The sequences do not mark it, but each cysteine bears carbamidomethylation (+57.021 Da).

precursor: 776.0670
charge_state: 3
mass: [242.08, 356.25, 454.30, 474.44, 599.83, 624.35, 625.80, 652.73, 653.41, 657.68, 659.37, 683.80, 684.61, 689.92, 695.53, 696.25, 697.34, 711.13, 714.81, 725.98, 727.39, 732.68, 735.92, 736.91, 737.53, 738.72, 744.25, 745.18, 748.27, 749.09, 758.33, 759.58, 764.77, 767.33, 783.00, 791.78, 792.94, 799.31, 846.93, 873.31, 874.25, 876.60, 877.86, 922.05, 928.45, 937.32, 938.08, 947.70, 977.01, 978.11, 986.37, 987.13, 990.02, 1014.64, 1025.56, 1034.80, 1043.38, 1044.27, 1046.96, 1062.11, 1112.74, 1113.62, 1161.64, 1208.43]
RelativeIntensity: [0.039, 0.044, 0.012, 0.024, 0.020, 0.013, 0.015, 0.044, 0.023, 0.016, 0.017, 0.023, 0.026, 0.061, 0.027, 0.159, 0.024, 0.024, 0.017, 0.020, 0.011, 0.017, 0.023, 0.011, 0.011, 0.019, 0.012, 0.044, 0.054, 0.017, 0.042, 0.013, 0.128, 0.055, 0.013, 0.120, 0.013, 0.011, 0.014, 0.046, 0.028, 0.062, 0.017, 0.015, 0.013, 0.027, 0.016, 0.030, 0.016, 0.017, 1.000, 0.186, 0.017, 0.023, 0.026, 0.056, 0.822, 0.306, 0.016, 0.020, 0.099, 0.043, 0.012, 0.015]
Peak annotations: b2 at 242.08 | b3 at 356.25 | y9++ at 474.44 | y14++ at 748.27 | y15++ at 791.78 | y16++ at 873.31 | y8 at 876.60 | y9 at 947.70 | y18++ at 986.37 | y19++ at 1043.38
Interpretation: IQNPEYSTTMDVAPVILAAHR (confident)
Modified residues: none
Molecular formula: C102H164N28O32S
Calculated monoisotopic mass: 2325.1787 Da
Error: +0.2 ppm
Intensity explained: 53%
Bonds covered: 7 of 20
Neutral mass: 2325.179 Da
Residues whose order the peaks leave open: I1-Q2, P4-E5, T8-V12, P14-R21

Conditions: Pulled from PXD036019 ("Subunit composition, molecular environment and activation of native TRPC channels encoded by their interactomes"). The study covers Mus musculus and Rattus norvegicus. Digestion: trypsin. Low-resolution MS/MS; allow 0.5 m/z on fragment masses.